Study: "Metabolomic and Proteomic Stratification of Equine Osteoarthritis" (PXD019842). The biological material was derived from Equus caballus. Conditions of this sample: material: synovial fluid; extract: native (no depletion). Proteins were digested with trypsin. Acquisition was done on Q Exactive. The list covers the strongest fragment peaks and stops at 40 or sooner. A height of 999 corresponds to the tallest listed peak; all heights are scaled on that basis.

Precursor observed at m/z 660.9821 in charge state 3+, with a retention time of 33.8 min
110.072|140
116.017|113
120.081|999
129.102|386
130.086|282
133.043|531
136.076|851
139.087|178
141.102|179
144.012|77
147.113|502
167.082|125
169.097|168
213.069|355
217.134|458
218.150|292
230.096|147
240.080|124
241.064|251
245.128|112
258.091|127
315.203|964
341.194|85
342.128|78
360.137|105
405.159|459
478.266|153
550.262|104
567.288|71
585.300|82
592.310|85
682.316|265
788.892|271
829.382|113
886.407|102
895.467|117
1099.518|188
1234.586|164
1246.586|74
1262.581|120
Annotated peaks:
m/z 147.113: y1+
m/z 218.150: y2+
m/z 315.203: y3+
m/z 478.266: y4+
m/z 592.310: y5+
m/z 895.467: y8+
m/z 788.892: y14++
m/z 258.091: b2+
m/z 405.159: b3+
m/z 129.102: y1-H2O+
m/z 130.086: y1-NH3+
m/z 240.080: b2-H2O+
m/z 133.043: a1+
m/z 230.096: a2+
m/z 141.102: int PA-CO
m/z 169.097: int PA
m/z 217.134: int PF-CO
m/z 245.128: int PF
m/z 341.194: int PSR
m/z 342.128: int PEN[Deamidated]
m/z 567.288: int PSRPE
m/z 682.316: int PSRPEN[Deamidated]
m/z 120.081: imm(F)
m/z 136.076: imm(Y)
Match: C[Carbamidomethyl]PFPSRPEN[Deamidated]GFVNYPAK (0.95)
Modified residues: carbamidomethylation on C1 and deamidation on N9 | Chemical formula: C90H129N23O26S | Calculated mass: 1979.9200 Da | Precursor mass error: +2.3 ppm | Residues the ladder does not order: C1-P2, P4-N9, G10-V12